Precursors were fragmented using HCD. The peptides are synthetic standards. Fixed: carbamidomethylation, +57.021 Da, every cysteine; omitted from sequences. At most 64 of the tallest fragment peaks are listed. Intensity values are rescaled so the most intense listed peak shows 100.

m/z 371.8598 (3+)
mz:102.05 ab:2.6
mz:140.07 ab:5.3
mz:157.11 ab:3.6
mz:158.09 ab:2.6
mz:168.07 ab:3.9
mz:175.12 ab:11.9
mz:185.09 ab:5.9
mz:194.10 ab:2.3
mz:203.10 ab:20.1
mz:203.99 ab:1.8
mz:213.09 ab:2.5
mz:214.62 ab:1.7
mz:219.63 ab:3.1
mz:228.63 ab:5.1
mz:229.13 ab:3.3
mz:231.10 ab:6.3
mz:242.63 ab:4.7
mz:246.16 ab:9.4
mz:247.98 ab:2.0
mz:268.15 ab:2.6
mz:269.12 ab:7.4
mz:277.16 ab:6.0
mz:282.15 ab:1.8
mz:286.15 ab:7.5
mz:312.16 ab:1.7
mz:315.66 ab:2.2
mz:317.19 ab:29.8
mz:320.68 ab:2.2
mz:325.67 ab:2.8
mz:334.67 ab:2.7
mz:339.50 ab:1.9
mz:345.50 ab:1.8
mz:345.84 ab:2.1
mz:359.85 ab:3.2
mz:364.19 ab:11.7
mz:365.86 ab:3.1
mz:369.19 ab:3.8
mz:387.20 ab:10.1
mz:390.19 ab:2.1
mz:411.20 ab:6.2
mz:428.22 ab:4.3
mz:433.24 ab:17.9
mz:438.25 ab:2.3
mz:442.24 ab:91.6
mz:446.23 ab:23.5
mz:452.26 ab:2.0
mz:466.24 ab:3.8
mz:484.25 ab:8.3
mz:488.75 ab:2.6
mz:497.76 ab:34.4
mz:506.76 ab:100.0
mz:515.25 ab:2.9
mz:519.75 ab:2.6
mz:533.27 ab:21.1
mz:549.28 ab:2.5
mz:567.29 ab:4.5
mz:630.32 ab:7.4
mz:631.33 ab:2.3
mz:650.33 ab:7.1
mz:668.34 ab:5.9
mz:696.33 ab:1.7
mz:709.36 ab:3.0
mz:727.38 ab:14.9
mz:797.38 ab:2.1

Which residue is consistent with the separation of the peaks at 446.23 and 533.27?
The peaks are 87.04 apart, matching serine (S) with residue mass 87.03.

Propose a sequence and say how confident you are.
1. TERPPSEAAR [confident, 99%]

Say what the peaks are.
y9++ at 506.76, y8++ at 442.24, y9-H2O++ at 497.76, y3 at 317.19, y4 at 446.23, y5 at 533.27, a2 at 203.10, y8-H2O++ at 433.24, y7 at 727.38, y1 at 175.12, y7++ at 364.19, b3 at 387.20, y2 at 246.16, b4 at 484.25, ER internal at 286.15, y6 at 630.32, b6-H2O at 650.33, b2 at 231.10, b6 at 668.34, PS internal at 185.09, b4++ at 242.63, y4-H2O at 428.22, b4-H2O at 466.24, b3-H2O at 369.19, y1-H2O at 157.11, y2-NH3 at 229.13, parent-H2O+++ at 365.86, y7-H2O at 709.36, y5-H2O at 515.25, b6-H2O++ at 325.67, b6++ at 334.67, y1-NH3 at 158.09, immonium E at 102.05, b2-H2O at 213.09, b3++ at 194.10, RPPS internal at 438.25, y6++ at 315.66, b7-H2O++ at 390.19, b7 at 797.38, b5-H2O++ at 282.15, y4-H2O++ at 214.62